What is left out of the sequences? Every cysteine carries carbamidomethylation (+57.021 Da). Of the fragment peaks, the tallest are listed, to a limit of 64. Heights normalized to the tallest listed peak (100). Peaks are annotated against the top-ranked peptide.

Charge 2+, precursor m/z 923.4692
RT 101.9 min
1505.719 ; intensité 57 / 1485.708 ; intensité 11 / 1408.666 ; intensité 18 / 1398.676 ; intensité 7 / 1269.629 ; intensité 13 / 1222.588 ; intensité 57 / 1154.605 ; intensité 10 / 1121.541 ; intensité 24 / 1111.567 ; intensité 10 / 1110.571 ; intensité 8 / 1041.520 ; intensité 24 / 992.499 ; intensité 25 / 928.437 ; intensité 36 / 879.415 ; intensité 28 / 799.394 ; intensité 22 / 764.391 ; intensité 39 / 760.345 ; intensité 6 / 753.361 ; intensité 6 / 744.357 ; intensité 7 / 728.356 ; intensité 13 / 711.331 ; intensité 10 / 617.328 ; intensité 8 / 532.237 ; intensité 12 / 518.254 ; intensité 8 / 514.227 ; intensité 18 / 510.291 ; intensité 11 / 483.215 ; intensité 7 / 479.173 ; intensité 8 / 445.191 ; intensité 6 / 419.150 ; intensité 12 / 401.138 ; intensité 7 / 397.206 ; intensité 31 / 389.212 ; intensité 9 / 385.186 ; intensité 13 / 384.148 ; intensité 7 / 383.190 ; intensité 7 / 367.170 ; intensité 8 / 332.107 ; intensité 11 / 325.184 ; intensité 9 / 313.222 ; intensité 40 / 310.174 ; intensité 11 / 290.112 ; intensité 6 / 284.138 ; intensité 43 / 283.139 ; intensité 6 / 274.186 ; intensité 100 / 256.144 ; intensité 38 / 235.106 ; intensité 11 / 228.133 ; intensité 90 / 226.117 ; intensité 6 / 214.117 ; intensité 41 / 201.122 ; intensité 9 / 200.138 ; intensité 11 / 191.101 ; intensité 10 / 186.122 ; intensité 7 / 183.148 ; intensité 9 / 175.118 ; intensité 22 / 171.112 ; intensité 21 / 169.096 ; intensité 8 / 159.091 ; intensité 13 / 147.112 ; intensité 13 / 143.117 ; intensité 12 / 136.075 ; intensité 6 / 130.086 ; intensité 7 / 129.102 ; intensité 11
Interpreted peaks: 175.118 -> y1 +R | 274.186 -> y2 +V | 389.212 -> y3 +D | 518.254 -> y4 +E | 617.328 -> y5 +V | 764.391 -> y6 +F | 879.415 -> y7 +D | 992.499 -> y8 +I | 1121.541 -> y9 +E | 1222.588 -> y10 +T | 1408.666 -> y11 +W | 1505.719 -> y12 +P | 753.361 -> y12++ | 171.112 -> b2 +IG | 228.133 -> b3 +G | 744.357 -> y12-H2O++ | 143.117 -> a2 | 200.138 -> a3 | 256.144 -> PW-CO internal | 284.138 -> PW internal | 325.184 -> GGLP internal | 385.186 -> PWT internal | 514.227 -> PWTE internal | 159.091 -> imm W
Match: IGGLPWTEIDFVEDVR - 99%
Modified residues: none
Formula: C85H128N20O26
Intensity explained: 57%
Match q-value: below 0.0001
Species: Nitrospira moscoviensis
Neutral mass: 1844.924 Da

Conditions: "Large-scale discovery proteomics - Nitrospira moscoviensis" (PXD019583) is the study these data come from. organism=Nitrospira moscoviensis. Sample conditions: run type: fraction series; strain: M-1; genome: NZ_CP011801.1; material: cells; medium: NOB mineral salts medium with nitrite; setting: membrane bioreactor, steady state; extract: soluble protein fraction, high pH reversed-phase fractionated; fraction: high pH fraction 6. Protein cleavage by trypsin. Measured on Q Exactive.